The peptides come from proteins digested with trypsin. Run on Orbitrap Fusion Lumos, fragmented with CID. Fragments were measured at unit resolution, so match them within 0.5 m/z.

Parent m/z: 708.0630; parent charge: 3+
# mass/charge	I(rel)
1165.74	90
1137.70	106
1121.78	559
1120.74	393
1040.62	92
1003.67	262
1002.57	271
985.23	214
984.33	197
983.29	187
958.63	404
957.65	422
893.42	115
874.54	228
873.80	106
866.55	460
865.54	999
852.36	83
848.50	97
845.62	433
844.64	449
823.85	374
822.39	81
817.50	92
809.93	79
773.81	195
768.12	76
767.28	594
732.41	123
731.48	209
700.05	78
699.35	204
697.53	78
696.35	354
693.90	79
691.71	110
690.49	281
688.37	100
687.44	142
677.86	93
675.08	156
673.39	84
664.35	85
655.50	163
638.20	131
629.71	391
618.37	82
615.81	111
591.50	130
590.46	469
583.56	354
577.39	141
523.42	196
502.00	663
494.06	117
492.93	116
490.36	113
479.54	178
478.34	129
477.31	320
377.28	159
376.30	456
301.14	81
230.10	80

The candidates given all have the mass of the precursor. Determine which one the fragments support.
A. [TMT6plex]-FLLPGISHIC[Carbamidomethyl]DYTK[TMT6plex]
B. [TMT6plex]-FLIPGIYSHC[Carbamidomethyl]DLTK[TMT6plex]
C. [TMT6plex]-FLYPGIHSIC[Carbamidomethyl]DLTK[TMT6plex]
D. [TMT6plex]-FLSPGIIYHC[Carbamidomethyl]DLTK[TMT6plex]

Answer: D
Totals of matched b and y ions: 10 for A, 14 for B, 10 for C and 21 for D.

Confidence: confident, 99%
Fragment matches:
mz,ion
865.54,y5
502.00,y6++
767.28,b11++
590.46,y3
866.55,y5 13C
376.30,y1
844.64,b6
957.65,b7
1120.74,b8
629.71,b9++
823.85,b12++
583.56,y7++
696.35,y9++
477.31,y2
1002.57,y6
731.48,b5
773.81,y11++
479.54,b7++
687.44,y4-H2O or y9-H2O++
577.39,b3
591.50,y3 13C
478.34,y2 13C
732.41,b5 13C
490.36,b2
873.80,y13++ or b13++
848.50,y5-NH3
1165.74,y7